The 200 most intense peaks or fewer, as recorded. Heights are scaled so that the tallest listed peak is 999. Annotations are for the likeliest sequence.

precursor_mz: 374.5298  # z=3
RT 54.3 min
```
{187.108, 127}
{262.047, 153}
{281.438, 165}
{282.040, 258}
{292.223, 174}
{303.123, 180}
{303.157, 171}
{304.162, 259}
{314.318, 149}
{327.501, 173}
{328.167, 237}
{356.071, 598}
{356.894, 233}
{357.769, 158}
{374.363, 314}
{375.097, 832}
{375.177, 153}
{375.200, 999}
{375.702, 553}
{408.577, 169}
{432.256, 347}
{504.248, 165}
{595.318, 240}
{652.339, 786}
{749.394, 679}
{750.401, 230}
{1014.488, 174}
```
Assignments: y_2+ = 304.16; y_3+ = 432.26; y_4+ = 595.32; y_5+ = 652.34; y_6+ = 749.39; internal SV = 187.11; y_6+ isotope = 750.40
Peptide call: WSVPGYKER (confidence 0.99)
Modified residues: none
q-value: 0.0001
Organism: Chaetomium thermophilum
Measured neutral mass: 1120.568 Da
Order taken from the database: W1-V3, E8-R9

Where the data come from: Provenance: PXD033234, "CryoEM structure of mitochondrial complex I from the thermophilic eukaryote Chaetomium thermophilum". Sample from Thermochaetoides thermophila. Conditions of this sample: material: purified mitochondrial complex I. Protein digestion was performed with trypsin. Tandem mass spectra were obtained on Orbitrap Fusion Lumos by means of HCD fragmentation.